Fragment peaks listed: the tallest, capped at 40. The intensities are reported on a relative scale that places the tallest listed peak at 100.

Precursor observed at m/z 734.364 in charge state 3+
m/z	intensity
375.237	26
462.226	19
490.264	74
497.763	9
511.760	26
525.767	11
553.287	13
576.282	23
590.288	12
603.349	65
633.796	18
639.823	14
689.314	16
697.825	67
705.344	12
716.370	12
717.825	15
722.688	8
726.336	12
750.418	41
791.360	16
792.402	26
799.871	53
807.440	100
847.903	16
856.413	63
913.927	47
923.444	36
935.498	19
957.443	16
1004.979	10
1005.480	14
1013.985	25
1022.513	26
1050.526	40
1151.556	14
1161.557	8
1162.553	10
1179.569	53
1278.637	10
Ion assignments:
m/z 807.440: y7
m/z 490.264: y4
m/z 697.825: b12++
m/z 603.349: y5
m/z 856.413: b15++
m/z 799.871: b14++
m/z 1179.569: y10
m/z 913.927: b16++
m/z 750.418: y6
m/z 1050.526: y9
m/z 923.444: b8
m/z 511.760: b9++
m/z 375.237: y3
m/z 1022.513: b9
m/z 792.402: b7
m/z 1013.985: b18++
m/z 576.282: b10++
m/z 935.498: y8
m/z 462.226: b8++
m/z 633.796: b11++
m/z 689.314: b12-NH3++
m/z 957.443: b17++
m/z 791.360: b14-NH3++
m/z 847.903: b15-NH3++
m/z 717.825: b13-NH3++
m/z 1005.480: b9-NH3
m/z 1151.556: b10
m/z 639.823: y11++
m/z 705.344: y12++
m/z 726.336: b13++
m/z 590.288: y10++
m/z 525.767: y9++
m/z 1278.637: y11
m/z 1004.979: b18-H2O++
m/z 1162.553: y10-NH3
m/z 1161.557: y10-H2O
Match: LHDINAQMVEDQGFLDSLR (confidence 0.99)
Chemical formula: C94H149N27O32S
Bond coverage: 12 of 18
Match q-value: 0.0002
Protein match: AP-2 complex subunit beta (Ap2b1, Q9DBG3)
Protein positions: 148-166
Organism: Mus musculus
Neutral mass: 2200.070 Da
Residues whose order the peaks leave open: L1-Q7

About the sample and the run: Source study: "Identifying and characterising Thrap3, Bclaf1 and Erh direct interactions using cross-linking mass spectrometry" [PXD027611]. The analysed material came from Mus musculus. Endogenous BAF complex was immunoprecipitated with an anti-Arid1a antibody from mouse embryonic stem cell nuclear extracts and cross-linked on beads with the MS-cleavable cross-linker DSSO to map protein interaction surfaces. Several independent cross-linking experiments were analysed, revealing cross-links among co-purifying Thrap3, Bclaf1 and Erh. Sample details: strain: mouse embryonic stem cells; material: nuclear extract; treatment: DSSO cross-linking; extract: anti-ARID1A immunoprecipitation, high-pH reversed-phase fractionated. Digestion protease: trypsin. MS/MS on Orbitrap Fusion Lumos, fragmentation by CID.